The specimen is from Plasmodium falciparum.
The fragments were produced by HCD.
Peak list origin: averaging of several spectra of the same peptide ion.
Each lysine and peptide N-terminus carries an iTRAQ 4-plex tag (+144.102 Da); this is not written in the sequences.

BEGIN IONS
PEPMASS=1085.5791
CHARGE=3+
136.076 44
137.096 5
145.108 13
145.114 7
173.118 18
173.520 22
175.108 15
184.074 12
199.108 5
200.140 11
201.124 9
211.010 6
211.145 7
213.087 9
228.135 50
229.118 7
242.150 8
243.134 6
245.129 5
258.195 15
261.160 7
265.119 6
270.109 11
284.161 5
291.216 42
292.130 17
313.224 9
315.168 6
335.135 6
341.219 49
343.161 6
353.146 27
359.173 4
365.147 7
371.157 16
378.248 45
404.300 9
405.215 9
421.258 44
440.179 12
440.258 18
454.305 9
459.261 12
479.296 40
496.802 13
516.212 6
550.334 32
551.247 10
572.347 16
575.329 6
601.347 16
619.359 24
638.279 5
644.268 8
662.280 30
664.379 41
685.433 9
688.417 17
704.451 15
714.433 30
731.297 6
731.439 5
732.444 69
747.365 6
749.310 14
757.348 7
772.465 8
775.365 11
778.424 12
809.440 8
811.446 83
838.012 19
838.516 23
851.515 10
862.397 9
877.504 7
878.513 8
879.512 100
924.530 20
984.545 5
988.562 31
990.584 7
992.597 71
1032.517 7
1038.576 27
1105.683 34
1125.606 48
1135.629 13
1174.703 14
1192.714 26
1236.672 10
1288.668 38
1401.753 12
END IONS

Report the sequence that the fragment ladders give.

The precursor m/z of 1085.5791 at charge 3+ translates to a neutral mass of 3253.715 Da.

y ions: C-terminus first, starting mass water plus a proton (19.018):
y1 291.216: +272.198 = K(+144.10)
y2 378.248: +87.032 = S
y3 479.296: +101.048 = T
y4 550.334: +71.038 = A
y5 664.379: +114.045 = N
y6 811.446: +147.067 = F
y7 924.530: +113.084 = L/I
y8 1038.576: +114.046 = N
y9 1125.606: +87.030 = S
y10 1288.668: +163.062 = Y
y11 1401.753: +113.085 = L/I
Beyond the last y ion, up to the whole peptide (MH+): 1852.97 = an unread stretch

b ions, from the N-terminus, starting at a proton (1.007):
b1 258.195: +257.188 = L/I with the terminal +144.10
b2 421.258: +163.063 = Y
b4 619.359: +198.101 = maybe P + T; order not shown
b5 732.444: +113.085 = L/I
b6 879.512: +147.068 = F
b7 992.597: +113.085 = L/I
b8 1105.683: +113.086 = L/I
b9 1192.714: +87.031 = S

Given the precursor mass, the b ion at 1192.714 and the y ion at 1401.753 break bonds that are 661.26 apart: an unread stretch

From these steps alone: LY(198.101 Da)LFLLS(661.26 Da)LYSNLFNATSK. L stands for leucine or isoleucine, which have the same mass.

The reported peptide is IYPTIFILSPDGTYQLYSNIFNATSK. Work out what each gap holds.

198.101 Da is PT, whose residues add up to 198.100.
661.26 Da is PDGTYQ, whose residues add up to 661.271.
The whole peptide comes to 3253.715 Da, against 3253.715 measured.

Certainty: almost certain, 99%
Ions assigned: 291.22 (y1) | 378.25 (y2) | 479.30 (y3) | 550.33 (y4) | 664.38 (y5) | 811.45 (y6) | 924.53 (y7) | 1038.58 (y8) | 1125.61 (y9) | 1288.67 (y10) | 1401.75 (y11) | 258.20 (b1) | 421.26 (b2) | 619.36 (b4) | 732.44 (b5) | 879.51 (b6) | 992.60 (b7) | 1105.68 (b8) | 1192.71 (b9) | 601.35 (b4-H2O) | 714.43 (b5-H2O) | 1174.70 (b9-H2O) | 704.45 (a5) | 851.52 (a6) | 199.11 (PT internal) | 200.14 (NI-CO internal) | 201.12 (LS internal) | 213.09 (PD internal) | 228.14 (NI internal) | 242.15 (QL internal) | 261.16 (IF internal) | 265.12 (TY internal) | 270.11 (PDG internal) | 292.13 (YQ internal) | 315.17 (SNI internal) | 365.15 (YSN internal) | 371.16 (PDGT internal) | 405.22 (YQL internal) | 459.26 (PTIF internal) | 572.35 (PTIFI internal) | 662.28 (PDGTYQ internal) | 685.43 (PTIFIL internal) | 136.08 (imm Y) | 145.11 (tag ion)